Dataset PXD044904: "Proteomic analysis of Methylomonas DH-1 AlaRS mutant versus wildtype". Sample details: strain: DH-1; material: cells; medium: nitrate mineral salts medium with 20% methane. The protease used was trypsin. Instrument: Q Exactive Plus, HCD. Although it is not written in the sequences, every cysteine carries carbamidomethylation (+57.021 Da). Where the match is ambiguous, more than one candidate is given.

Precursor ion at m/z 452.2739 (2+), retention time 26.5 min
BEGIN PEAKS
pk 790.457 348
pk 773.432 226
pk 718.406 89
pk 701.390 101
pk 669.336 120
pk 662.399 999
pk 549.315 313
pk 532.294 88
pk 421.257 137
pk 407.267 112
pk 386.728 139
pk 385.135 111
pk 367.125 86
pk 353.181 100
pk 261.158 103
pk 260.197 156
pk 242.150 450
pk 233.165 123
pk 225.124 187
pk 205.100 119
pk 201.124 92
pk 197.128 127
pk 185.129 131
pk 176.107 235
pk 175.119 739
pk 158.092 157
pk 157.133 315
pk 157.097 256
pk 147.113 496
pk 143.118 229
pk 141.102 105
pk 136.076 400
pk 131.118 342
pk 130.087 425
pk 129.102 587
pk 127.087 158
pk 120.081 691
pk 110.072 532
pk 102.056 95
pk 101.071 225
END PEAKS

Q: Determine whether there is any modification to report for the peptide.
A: No reportable modification.

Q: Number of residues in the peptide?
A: Residues: 7.

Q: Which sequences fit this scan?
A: IQLQFVR [99%]

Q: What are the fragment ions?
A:
ion	m/z
y5	662.399
y1	175.119
Imm-F	120.081
b2	242.150
y6	790.457
y4	549.315
y6-NH3	773.432
Imm-Q	101.071
b2-NH3	225.124
y1-NH3	158.092
y3	421.257